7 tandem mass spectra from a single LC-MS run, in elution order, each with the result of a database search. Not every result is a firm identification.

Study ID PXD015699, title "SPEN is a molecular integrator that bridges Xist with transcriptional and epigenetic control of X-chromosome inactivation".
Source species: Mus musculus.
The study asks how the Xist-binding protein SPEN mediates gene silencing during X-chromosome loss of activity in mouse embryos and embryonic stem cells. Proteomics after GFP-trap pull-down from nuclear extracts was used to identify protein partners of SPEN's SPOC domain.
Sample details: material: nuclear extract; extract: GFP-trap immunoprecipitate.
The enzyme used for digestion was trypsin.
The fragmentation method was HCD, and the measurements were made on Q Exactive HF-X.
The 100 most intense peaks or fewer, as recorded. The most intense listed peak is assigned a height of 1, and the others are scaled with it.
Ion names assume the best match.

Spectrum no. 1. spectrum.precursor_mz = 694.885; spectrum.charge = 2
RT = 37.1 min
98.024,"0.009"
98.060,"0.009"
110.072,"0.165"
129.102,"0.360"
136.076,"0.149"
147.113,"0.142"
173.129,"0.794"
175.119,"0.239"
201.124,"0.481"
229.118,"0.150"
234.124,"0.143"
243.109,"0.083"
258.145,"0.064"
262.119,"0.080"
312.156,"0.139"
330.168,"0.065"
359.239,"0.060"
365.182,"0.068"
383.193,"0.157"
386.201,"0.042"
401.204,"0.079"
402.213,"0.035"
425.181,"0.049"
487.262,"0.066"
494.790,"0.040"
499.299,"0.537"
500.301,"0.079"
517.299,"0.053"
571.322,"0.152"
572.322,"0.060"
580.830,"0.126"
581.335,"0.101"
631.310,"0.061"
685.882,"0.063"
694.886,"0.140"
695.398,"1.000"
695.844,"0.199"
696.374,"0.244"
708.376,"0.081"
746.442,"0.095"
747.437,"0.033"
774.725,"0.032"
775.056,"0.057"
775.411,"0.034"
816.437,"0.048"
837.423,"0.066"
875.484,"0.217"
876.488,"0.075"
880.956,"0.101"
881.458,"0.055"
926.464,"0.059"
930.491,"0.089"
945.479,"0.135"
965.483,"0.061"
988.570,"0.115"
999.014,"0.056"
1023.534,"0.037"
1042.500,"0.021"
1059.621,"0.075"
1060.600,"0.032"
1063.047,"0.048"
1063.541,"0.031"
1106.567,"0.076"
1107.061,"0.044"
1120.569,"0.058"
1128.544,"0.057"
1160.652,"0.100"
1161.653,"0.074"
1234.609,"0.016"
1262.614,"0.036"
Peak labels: 147.11 [y1]; 517.30 [y4]; 746.44 [y6]; 875.48 [y7]; 988.57 [y8]; 494.79 [y8^2+]; 1160.65 [y10]; 580.83 [y10^2+]; 229.12 [b2]; 330.17 [b3]; 401.20 [b4]; 129.10 [y1-18]; 258.15 [y2-17]; 386.20 [y3-18]; 312.16 [b3-18]; 383.19 [b4-18]; 201.12 [a2]; 685.88 [p-18^2+]; 694.89 [p^2+]; 581.34 [y10^2+ 13C]; 876.49 [y7 13C]; 1161.65 [y10 13C]
Rank 1: EVTAIETKLEQK 0.99
Mods: none; Elemental formula: C60H105N15O22; Protein match: Structural maintenance of chromosomes protein 1A (Smc1a, Q9CU62)
Likely co-fragmented peptide: NFYQEHPDLAR [z=2] - 175.12 [y1]; 262.12 [b2]; 359.24 [y3]; 425.18 [b3]; 571.32 [y5]; 708.38 [y6]; 837.42 [y7]; 965.48 [y8]; 1128.54 [y9]

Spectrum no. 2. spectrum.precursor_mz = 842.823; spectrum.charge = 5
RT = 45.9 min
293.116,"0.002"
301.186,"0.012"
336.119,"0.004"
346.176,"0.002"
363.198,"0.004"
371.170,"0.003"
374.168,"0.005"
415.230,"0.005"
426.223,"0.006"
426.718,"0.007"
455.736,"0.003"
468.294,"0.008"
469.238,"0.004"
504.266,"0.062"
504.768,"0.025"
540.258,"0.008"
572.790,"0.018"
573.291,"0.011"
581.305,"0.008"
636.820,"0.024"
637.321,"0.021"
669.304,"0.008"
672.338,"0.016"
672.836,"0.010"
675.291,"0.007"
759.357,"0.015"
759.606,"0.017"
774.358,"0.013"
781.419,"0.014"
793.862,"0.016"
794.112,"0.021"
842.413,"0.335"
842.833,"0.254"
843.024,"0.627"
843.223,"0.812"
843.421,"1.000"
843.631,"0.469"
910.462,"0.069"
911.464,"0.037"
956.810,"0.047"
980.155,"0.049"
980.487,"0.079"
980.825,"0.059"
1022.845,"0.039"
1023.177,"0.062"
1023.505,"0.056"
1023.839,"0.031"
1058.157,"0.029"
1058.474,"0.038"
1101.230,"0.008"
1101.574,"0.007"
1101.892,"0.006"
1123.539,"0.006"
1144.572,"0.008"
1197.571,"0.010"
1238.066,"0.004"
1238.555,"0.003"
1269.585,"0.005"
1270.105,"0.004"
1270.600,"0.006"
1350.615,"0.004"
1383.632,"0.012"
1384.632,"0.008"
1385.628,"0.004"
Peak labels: 363.20 [y3]; 980.16 [y27^3+]; 1022.85 [y28^3+]; 468.29 [b4]; 781.42 [b7]; 910.46 [b8]; 455.74 [b8^2+]; 504.27 [b9^2+]; 1144.57 [b10]; 572.79 [b10^2+]; 636.82 [b11^2+]; 672.34 [b12^2+]; 1101.89 [b30^3+]; 346.18 [y3-17]; 504.77 [b9^2+ 13C]; 573.29 [b10^2+ 13C]; 637.32 [b11^2+ 13C]; 672.84 [b12^2+ 13C]; 911.46 [b8 13C]; 980.49 [y27^3+ 13C]; 980.83 [y27^3+ 13C2]; 1023.18 [y28^3+ 13C]; 1023.51 [y28^3+ 13C2]; 1023.84 [y28^3+ 13C3]
Rank 1: RTPLPSEEPHQASLSSTLQRPSSLSSQQSWSTRAESTR 0.60

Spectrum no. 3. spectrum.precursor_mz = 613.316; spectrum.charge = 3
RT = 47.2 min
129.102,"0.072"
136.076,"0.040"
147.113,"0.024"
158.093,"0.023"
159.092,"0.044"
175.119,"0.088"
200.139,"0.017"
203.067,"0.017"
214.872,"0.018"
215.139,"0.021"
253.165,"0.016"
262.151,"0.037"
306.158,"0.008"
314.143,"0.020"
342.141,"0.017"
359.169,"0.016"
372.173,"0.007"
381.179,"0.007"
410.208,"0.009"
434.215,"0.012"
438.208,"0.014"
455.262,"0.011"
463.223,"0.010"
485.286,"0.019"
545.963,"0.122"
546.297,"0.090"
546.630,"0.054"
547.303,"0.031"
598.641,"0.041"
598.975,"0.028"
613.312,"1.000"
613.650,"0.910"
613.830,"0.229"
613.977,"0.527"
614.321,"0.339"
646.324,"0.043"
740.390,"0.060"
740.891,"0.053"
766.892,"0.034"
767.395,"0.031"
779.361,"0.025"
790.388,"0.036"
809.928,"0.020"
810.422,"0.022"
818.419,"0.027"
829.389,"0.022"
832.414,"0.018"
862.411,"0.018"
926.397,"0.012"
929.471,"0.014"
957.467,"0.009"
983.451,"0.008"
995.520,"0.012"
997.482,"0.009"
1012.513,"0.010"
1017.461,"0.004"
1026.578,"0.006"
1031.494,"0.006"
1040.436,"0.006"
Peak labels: 175.12 [y1]; 306.16 [y2]; 434.22 [y3]; 790.39 [y6]; 740.39 [y12^2+]; 545.96 [y13^3+]; 203.07 [b2]; 359.17 [b3]; 779.36 [b7]; 646.32 [b11^2+]; 766.89 [b13^2+]; 832.41 [b14^2+]; 158.09 [y1-17]; 929.47 [y7-17]; 809.93 [y13-17^2+]; 342.14 [b3-17]; 381.18 [b7-18^2+]; 613.31 [p^3+]; 485.29 [internal TLRN]; 546.30 [y13^3+ 13C]; 546.63 [y13^3+ 13C2]; 613.65 [p^3+ 13C]; 740.89 [y12^2+ 13C]; 767.40 [b13^2+ 13C]; 810.42 [y13-17^2+ 13C]
Rank 1: SDRFATTLRNEIQMR 0.99
Mods: none; Elemental formula: C76H128N26O25S; Protein match: Protein Shroom2 (Shroom2, A2ALU4)

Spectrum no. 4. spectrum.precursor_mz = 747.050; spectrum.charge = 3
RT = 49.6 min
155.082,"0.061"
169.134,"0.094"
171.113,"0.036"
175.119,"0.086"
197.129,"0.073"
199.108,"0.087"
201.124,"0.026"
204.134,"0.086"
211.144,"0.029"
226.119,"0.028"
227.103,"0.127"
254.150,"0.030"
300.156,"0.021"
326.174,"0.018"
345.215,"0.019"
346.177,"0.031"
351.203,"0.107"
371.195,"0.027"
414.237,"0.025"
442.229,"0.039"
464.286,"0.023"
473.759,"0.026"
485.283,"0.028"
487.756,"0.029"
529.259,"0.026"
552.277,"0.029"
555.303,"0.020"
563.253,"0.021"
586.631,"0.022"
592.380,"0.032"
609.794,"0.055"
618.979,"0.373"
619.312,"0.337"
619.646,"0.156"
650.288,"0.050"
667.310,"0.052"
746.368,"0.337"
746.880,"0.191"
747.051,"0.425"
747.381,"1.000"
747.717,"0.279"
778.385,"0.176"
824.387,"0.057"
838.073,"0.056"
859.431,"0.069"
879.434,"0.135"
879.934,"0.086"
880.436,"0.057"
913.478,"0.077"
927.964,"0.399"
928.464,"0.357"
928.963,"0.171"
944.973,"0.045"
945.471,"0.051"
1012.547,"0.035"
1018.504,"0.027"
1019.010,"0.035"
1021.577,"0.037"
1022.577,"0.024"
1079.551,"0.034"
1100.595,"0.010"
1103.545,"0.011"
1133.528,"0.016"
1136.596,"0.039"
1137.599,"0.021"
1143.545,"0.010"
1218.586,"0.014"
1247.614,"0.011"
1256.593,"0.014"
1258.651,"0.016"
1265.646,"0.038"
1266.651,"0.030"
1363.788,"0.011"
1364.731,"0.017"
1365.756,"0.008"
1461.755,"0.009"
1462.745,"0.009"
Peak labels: 204.13 [y2]; 351.20 [y3]; 464.29 [y4]; 592.38 [y5]; 1021.58 [y9]; 1136.60 [y10]; 1265.65 [y11]; 1461.76 [y13]; 563.25 [b5]; 650.29 [b6]; 778.39 [b7]; 487.76 [b9^2+]; 1103.55 [b10]; 552.28 [b10^2+]; 1218.59 [b11]; 609.79 [b11^2+]; 824.39 [b15^2+]; 944.97 [b17^2+]; 1018.50 [b18^2+]; 1247.61 [y11-18]; 879.43 [b16-18^2+]; 747.05 [p^3+]; 747.38 [p^3+ 13C]; 747.72 [p^3+ 13C2]; 879.93 [b16-18^2+ 13C]; 880.44 [b16-18^2+ 13C2]; 945.47 [b17^2+ 13C]; 1019.01 [b18^2+ 13C]; 1022.58 [y9 13C]; 1137.60 [y10 13C]; 1266.65 [y11 13C]
Rank 1: SGRDFSKPVEDNISDKIFGK 0.99
Mods: none; Elemental formula: C98H155N27O33; Protein match: Breast cancer type 1 susceptibility protein homolog (Brca1, P48754)

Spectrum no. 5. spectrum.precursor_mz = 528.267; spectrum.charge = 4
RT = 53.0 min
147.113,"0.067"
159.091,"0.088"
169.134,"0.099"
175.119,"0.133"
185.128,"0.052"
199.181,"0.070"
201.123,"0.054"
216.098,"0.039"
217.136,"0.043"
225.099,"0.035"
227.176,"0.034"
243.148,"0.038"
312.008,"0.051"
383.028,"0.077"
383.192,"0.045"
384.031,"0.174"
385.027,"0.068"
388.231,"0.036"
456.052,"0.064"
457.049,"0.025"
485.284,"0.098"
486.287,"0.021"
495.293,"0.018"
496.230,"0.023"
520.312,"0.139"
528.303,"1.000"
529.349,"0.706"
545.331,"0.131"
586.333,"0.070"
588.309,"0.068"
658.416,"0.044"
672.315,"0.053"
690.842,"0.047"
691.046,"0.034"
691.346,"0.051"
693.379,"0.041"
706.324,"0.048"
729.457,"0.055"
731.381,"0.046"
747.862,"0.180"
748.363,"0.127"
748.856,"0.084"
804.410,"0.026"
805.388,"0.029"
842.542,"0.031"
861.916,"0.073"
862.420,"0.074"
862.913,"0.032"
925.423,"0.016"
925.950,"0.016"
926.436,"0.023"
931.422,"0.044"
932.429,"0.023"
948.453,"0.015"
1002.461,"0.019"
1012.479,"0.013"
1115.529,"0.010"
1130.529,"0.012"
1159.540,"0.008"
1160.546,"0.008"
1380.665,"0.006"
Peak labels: 227.18 [b2]; 1380.67 [b12]; 690.84 [b12^2+]; 747.86 [b13^2+]; 804.41 [b14^2+]; 861.92 [b15^2+]; 925.95 [b16^2+]; 199.18 [a2]; 691.35 [b12^2+ 13C]; 748.36 [b13^2+ 13C]; 862.42 [b15^2+ 13C]
Rank 1: IIEDHLASRSEENIDQLAG 0.90
Mods: none; Elemental formula: C88H144N26O34; Protein match: Histone PARylation factor 1 (Hpf1, Q8CFE2)

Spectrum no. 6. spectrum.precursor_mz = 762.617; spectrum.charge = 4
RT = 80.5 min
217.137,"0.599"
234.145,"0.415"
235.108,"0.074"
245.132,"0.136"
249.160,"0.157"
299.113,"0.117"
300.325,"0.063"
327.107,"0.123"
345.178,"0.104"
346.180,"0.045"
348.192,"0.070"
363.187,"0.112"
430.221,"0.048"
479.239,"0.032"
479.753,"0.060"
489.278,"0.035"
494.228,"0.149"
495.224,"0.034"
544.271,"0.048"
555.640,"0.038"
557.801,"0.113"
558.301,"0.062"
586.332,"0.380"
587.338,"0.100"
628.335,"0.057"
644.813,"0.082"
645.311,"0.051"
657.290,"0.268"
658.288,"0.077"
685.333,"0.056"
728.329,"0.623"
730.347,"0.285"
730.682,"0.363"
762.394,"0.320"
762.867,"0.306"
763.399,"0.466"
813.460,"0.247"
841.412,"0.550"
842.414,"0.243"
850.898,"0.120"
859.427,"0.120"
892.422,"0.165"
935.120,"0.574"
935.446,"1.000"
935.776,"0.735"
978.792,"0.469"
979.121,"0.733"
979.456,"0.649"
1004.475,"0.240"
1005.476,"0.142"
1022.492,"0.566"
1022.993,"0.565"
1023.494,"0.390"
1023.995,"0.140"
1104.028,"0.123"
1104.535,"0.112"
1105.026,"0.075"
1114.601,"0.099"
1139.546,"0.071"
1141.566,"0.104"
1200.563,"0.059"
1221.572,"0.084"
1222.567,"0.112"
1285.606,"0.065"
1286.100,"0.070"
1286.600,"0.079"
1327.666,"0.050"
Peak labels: 234.15 [y2]; 363.19 [y3]; 494.23 [y4]; 657.29 [y5]; 728.33 [y6]; 841.41 [y7]; 1004.48 [y8]; 935.12 [y22^3+]; 978.79 [y23^3+]; 245.13 [b2]; 1222.57 [b10]; 1022.49 [b16^2+]; 1104.03 [b17^2+]; 345.18 [y3-18]; 892.42 [b14-18^2+]; 217.14 [a2]; 235.11 [internal AY]; 348.19 [internal YLA]; 346.18 [y3-18 13C]; 658.29 [y5 13C]; 842.41 [y7 13C]; 935.45 [y22^3+ 13C]; 935.78 [y22^3+ 13C2]; 979.12 [y23^3+ 13C]; 979.46 [y23^3+ 13C2]; 1005.48 [y8 13C]; 1022.99 [b16^2+ 13C]; 1023.49 [b16^2+ 13C2]; 1024.00 [b16^2+ 13C3]; 1104.54 [b17^2+ 13C]
Rank 1: IMTFRPSMEEFREFNKYLAYMESK 0.90
Mods: none; Elemental formula: C138H207N33O39S3; Protein match: Lysine-specific demethylase 4C (Kdm4c, Q8VCD7)

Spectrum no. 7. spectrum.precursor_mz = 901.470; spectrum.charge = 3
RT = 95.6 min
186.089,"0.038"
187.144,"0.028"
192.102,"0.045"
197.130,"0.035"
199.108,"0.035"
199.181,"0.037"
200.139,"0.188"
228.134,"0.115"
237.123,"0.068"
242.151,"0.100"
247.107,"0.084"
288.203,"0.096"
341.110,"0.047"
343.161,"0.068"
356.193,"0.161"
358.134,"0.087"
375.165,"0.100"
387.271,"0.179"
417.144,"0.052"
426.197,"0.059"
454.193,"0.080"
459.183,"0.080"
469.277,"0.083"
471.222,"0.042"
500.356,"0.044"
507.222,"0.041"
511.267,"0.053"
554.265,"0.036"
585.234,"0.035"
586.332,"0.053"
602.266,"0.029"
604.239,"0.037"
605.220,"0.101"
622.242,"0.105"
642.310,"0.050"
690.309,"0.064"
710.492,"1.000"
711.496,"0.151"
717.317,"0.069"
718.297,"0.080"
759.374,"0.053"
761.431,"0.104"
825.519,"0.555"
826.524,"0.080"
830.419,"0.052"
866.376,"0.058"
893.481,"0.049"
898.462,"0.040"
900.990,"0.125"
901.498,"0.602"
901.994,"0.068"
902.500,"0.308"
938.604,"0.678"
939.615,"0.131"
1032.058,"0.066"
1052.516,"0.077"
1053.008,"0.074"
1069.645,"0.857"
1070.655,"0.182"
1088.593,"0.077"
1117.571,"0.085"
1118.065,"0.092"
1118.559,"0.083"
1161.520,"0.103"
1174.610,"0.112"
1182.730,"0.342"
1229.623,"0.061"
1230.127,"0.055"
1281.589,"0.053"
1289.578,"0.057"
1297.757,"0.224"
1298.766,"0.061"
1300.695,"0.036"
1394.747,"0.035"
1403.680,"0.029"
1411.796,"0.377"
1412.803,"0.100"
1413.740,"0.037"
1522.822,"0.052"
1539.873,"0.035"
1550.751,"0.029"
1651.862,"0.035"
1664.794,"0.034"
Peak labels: 759.37 [y6]; 830.42 [y7]; 1161.52 [y10]; 1289.58 [y11]; 1664.79 [y14]; 1117.57 [y19^2+]; 228.13 [b2]; 356.19 [b3]; 469.28 [b4]; 471.22 [y8-18^2+]; 1052.52 [y18-17^2+]; 1229.62 [y21-17^2+]; 200.14 [a2]; 1118.07 [y19^2+ 13C]; 1118.56 [y19^2+ 13C2]; 1230.13 [y21-17^2+ 13C]
Rank 1: NLQLIQSIKDFLQSDEACFSKFK 0.90
Mods: none; Elemental formula: C122H192N30O37S; Protein match: E3 ubiquitin-protein ligase ZNF598 (Znf598, Q80YR4)